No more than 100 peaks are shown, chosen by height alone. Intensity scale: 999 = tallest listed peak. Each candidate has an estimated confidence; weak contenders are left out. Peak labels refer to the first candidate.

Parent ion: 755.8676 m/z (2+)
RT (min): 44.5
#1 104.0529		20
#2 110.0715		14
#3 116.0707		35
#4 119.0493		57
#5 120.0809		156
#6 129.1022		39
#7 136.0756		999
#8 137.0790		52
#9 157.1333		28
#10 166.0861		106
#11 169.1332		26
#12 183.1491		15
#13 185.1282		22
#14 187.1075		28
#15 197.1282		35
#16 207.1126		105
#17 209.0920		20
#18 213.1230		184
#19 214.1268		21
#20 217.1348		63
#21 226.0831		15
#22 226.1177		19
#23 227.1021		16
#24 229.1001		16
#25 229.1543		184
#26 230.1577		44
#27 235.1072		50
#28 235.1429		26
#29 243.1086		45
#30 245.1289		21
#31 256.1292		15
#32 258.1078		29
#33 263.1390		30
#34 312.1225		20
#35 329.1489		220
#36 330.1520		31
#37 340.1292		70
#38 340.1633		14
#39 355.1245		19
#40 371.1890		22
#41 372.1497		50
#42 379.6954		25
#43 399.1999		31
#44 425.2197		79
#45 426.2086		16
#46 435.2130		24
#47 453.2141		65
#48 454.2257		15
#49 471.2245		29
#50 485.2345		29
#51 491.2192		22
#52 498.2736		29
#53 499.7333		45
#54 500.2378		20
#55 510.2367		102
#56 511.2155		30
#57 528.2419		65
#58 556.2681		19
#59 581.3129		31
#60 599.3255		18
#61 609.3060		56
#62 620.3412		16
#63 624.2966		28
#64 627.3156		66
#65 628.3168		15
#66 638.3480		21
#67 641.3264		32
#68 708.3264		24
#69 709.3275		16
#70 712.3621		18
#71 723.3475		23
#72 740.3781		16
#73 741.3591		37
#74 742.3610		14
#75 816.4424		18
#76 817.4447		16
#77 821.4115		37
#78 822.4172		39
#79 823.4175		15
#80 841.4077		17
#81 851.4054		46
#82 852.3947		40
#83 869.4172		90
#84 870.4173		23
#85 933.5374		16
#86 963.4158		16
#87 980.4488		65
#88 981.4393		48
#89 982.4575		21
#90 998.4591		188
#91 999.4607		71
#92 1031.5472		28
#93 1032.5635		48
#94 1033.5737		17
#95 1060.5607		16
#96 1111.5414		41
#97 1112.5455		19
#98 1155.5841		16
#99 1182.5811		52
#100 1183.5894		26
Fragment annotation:
imm M	104.0529
imm F	120.0809
imm Y	136.0756
imm Y iso1	137.0790
LA-CO internal	157.1333
y1	166.0861
LA internal	185.1282
AY-CO internal	207.1126
b2-H2O	209.0920
MI-CO internal	217.1348
b2	227.1021
PM internal	229.1001
AY internal	235.1072
NQ internal	243.1086
MI internal	245.1289
QE internal	258.1078
y2	329.1489
y2 iso1	330.1520
b3-H2O	340.1292
QEL internal	371.1890
NQE internal	372.1497
GVNQ internal	399.1999
b4-H2O	453.2141
b4	471.2245
NQEL internal	485.2345
PMIGV internal	498.2736
b5-H2O	510.2367
b5	528.2419
a6	599.3255
b6-H2O	609.3060
y5-H2O	624.2966
b6	627.3156
b6 iso1	628.3168
b7-H2O	723.3475
b7	741.3591
b7 iso1	742.3610
b8-H2O	851.4054
b8-NH3	852.3947
b8	869.4172
b8 iso1	870.4173
b9-H2O	980.4488
b9-NH3	981.4393
b9	998.4591
b9 iso1	999.4607
b10	1111.5414
b10 iso1	1112.5455
b11	1182.5811
b11 iso1	1183.5894
What it could be:
#1 EPMIGVNQELAYF - 0.99
Modified residues: none
Formula: C69H103N15O21S
Mass error: +2.2 ppm
Intensity explained: 68%
Protein match: Alpha-S1-casein (CSN1S1, P02662)
Location: 148-160
Observed mass: 1509.721 Da
Peptide ends: one end was not made by the enzyme
Residues whose order the peaks leave open: E1-P2, M3-I4

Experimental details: The study's record names Bos taurus and Ovis aries. Cheese shaken and sonicated in water at 40 °C, centrifuged, Folch extraction and C18 SPE, filtered; nanoLC on Magic C18 column, 60-min gradient, Q Exactive Plus data-dependent HCD MS/MS. The sample: material: cheese; extract: water extract, Folch upper phase, C18 SPE peptides. Proteins were proteolysed with trypsin.